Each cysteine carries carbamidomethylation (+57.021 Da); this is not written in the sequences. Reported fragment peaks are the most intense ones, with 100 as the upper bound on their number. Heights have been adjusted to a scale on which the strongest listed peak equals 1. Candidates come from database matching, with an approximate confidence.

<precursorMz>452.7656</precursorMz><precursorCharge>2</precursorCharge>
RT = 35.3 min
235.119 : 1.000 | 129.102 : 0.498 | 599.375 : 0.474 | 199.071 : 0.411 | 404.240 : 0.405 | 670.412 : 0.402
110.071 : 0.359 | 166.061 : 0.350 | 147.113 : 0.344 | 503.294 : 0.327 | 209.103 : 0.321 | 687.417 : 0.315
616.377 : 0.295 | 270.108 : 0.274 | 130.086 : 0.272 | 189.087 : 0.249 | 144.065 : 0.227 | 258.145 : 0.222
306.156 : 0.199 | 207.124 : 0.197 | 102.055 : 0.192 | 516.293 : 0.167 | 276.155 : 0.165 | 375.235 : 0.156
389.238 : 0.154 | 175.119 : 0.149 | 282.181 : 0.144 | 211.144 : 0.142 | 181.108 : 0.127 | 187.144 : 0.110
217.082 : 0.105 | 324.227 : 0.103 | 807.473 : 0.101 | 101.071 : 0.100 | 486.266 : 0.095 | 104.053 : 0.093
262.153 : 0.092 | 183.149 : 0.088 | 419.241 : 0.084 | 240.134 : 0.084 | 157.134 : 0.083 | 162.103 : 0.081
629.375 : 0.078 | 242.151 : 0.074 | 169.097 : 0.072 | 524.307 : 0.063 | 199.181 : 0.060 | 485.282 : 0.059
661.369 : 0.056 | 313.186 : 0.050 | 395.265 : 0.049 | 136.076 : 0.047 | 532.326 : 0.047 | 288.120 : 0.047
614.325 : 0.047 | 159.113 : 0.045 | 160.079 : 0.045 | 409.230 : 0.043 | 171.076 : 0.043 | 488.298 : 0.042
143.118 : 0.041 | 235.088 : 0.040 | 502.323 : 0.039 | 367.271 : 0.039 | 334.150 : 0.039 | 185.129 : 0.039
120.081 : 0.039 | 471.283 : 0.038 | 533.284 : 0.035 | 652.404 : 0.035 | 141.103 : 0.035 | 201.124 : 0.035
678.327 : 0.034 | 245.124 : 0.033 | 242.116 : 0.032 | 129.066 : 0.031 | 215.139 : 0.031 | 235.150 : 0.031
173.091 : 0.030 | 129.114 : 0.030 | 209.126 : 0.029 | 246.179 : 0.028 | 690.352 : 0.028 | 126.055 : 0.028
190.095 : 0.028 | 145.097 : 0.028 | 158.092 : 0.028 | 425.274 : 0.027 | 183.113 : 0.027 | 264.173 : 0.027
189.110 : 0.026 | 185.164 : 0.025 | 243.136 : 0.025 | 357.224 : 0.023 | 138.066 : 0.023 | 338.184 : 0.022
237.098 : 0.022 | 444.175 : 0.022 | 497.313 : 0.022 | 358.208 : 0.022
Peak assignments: 235.12 (b(2)) | 129.10 (y(1)-H2O) | 599.38 (y(5)) | 404.24 (y(7)++) | 670.41 (y(6)) | 110.07 (H immonium) | 147.11 (y(1)) | 130.09 (y(1)-NH3) | 258.15 (y(2)-H2O) | 306.16 (b(3)) | 207.12 (a(2)) | 102.06 (E immonium) | 516.29 (b(5)) | 276.16 (y(2)) | 389.24 (y(3)) | 282.18 (internal-APL) | 324.23 (internal-PLL) | 807.47 (y(7)) | 419.24 (internal-HAPL) | 629.38 (b(6)) | 395.27 (internal-APLL) | 488.30 (a(5)) | 502.32 (y(4)) | 652.40 (y(6)-H2O)
Putative peptide: PHAPLLEK
Confidence: confident, 99%
PTMs: none; Precursor error: -1.3 ppm; Cleavages seen: 7 of 7; Observed mass: 903.517 Da; Peptide ends: one end was not made by the enzyme; Order not shown by the fragments: none

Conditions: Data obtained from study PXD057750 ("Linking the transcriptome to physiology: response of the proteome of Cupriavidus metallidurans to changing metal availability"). The sample comes from Cupriavidus metallidurans CH34. The sample: medium: Tris-buffered mineral salt medium with sodium gluconate. Digested with trypsin. Instrument: Orbitrap Exploris 480 (fragmentation by HCD).